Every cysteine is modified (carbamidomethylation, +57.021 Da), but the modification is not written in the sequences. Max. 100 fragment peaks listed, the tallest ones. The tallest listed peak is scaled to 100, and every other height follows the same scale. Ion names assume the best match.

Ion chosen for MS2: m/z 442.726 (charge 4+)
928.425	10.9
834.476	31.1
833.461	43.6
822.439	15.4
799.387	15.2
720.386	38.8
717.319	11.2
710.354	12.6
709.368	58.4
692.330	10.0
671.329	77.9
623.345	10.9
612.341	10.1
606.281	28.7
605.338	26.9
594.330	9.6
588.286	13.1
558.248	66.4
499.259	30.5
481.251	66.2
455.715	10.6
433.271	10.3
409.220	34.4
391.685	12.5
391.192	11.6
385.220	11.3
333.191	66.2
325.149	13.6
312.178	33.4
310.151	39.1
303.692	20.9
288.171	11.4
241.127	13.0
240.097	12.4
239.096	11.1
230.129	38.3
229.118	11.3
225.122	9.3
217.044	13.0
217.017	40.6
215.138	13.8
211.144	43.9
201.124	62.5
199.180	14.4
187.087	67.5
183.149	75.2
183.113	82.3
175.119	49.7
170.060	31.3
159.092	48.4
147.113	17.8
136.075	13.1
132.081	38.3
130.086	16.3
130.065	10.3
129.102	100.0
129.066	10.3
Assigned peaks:
y1: 175.119
a2: 201.124
b2: 229.118
b4-H2O^2: 241.127
y7^3: 310.151
y2: 312.178
b3-H2O: 325.149
internal RLD: 385.220
y6-H2O^2: 391.192
y6-NH3^2: 391.685
y7-H2O^2: 455.715
b4-H2O: 481.251
b4: 499.259
y4: 558.248
b5-H2O: 594.330
b5: 612.341
y5: 671.329
b6-H2O: 709.368
b6-NH3: 710.354
y6: 799.387
b7-H2O: 822.439
y7: 928.425
Best match: EVNRLDLEQLDMHR (prob. 99%)
Modifications: none; Chemical formula: C73H122N24O25S; Theoretical neutral mass: 1766.8734 Da; Backbone bonds with an ion: 9 of 13; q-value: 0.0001; Organism: Streptococcus mutans; Observed mass: 1766.875 Da; Stretches of unproven order: E1-V2, N3-R4, D6-L7, D11-M12

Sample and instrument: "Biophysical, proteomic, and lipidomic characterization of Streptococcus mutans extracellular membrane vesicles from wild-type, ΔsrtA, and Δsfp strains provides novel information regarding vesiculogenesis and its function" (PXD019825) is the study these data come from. Derived from Streptococcus mutans serotype C. Protease used: trypsin. For these measurements the instrument was Q Exactive HF.